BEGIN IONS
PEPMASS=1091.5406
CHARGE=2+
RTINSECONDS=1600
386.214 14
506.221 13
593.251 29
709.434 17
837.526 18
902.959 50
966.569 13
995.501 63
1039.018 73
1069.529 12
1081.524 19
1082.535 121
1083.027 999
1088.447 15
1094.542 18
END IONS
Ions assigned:
- y5, 506.22
- y6, 593.25
- y11, 1088.45
- b3, 386.21
- b6, 709.43
- b7, 837.53
- b8, 966.57
- b16^2, 902.96
- b18^2, 995.50
- b19^2, 1039.02
- precursor-H2O^2, 1082.54
- precursor-NH3^2, 1083.03
Plausible peptides:
- QTRPILKEQSSSSFSQGQSS [0.99]
Formula: C90H148N28O35; Calculated monoisotopic mass: 2181.0662 Da; Bond coverage: 10 of 19; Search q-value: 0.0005; Protein match: Keratin, type I cytoskeletal 16 (KRT16, P08779); Measured neutral mass: 2181.067 Da; Order not fixed by the main ion series: Q1-R3, P4-L6, S10-F14, G17-Q18

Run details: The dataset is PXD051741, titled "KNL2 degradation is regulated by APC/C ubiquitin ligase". Organism(s): Arabidopsis thaliana. Sample conditions: extract: IgG bead affinity purification, in-gel tryptic digest. Digestion enzyme: trypsin. Spectrometer: maXis.